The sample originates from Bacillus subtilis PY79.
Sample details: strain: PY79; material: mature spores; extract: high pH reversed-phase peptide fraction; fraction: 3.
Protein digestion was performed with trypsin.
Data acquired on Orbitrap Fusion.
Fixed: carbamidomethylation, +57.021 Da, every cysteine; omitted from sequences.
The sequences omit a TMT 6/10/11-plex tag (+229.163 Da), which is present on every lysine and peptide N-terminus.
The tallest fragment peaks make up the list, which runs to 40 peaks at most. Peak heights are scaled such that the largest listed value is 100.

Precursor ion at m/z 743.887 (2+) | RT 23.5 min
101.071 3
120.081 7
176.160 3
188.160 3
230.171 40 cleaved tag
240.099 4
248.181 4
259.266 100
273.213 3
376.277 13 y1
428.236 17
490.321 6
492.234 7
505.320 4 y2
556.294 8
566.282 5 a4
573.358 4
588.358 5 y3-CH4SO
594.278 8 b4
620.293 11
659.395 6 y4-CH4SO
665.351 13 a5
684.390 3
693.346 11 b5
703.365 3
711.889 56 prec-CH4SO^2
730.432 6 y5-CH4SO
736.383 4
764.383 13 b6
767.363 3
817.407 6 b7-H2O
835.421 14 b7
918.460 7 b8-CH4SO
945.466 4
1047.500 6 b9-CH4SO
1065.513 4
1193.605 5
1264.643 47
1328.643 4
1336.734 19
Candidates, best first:
- GM[Dioxidation]GSVAAM[Oxidation]EK (prob. 0.40)
Observed mass: 1485.759 Da